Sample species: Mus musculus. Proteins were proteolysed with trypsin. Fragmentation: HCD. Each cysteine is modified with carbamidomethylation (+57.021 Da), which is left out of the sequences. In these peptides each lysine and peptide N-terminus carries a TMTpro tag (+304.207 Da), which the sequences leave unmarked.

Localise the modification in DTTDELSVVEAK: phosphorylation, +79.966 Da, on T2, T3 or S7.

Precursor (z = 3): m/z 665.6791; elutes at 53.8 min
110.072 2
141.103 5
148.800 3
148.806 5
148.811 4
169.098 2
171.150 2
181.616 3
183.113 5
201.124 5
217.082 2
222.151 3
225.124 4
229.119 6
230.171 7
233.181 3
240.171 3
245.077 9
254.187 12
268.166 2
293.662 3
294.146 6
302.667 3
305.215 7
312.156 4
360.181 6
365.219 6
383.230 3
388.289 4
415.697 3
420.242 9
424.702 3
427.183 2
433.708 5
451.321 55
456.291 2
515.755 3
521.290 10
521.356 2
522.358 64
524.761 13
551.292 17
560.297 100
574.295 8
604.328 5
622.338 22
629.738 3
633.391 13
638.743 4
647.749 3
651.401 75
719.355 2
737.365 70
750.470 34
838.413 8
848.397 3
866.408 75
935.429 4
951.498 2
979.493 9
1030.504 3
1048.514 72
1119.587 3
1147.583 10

Fits S7, not T3: b3 at 622.338, b4 at 737.365 and b5 at 866.408. b3 at 622.338, b4 at 737.365 and b5 at 866.408 will fit S7 but will not fit T2. The site of modification is S7; the peptide is DTTDELS(+79.97)VVEAK.

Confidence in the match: 99%
Annotation: 201.124: int VE-CO; 217.082: int TD; 229.119: int VE; 245.077: int DE; 305.215: whole tag; 420.242: b1; 451.321: y1; 521.290: b2; 522.358: y2; 604.328: b3-H2O; 622.338: b3; 633.391: y3-H2O; 651.401: y3; 719.355: b4-H2O; 737.365: b4; 750.470: y4; 838.413: a5; 848.397: b5-H2O; 866.408: b5; 951.498: a6; 979.493: b6; 1048.514: b7-H3PO4; 1147.583: b8-H3PO4